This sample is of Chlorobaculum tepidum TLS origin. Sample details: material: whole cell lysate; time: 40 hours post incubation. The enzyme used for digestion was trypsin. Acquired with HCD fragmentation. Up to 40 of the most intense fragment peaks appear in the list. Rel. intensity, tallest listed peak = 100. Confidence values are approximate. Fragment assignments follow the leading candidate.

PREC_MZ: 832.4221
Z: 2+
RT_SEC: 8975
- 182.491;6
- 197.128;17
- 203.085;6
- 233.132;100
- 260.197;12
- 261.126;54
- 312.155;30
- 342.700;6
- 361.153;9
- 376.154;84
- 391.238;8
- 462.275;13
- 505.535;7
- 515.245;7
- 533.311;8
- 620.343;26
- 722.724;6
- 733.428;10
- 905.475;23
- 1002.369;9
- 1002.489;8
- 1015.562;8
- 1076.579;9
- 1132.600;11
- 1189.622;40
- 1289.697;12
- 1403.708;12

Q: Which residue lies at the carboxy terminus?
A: Lysine, K.

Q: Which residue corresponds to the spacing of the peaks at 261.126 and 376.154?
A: Observed 115.028, residue mass 115.027, matched to aspartate (D).

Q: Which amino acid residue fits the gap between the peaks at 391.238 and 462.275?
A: The observed gap, 71.037, agrees with the residue mass of alanine (A), 71.037.

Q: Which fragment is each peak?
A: 197.128 (b2-CH4SO), 203.085 (internal AM), 233.132 (a2), 260.197 (y2), 261.126 (b2), 312.155 (b3-CH4SO), 361.153 (internal SAAM), 376.154 (b3), 391.238 (y3), 462.275 (y4), 533.311 (y5), 620.343 (y6), 733.428 (y7), 905.475 (y9), 1132.600 (y12), 1189.622 (y13), 1403.708 (y15)

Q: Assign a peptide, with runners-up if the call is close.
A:
1) M[Oxidation]IDVGGGIGDISAAMLK, probability 99%

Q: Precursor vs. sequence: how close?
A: The calculated m/z equals 832.4233; accordingly, the error equals -1.5 ppm.

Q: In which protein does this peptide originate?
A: Bacteriochlorophyllide d C-20 methyltransferase (bchU, Q8KGE0), residues 173 to 189.

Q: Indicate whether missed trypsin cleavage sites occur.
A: It has none.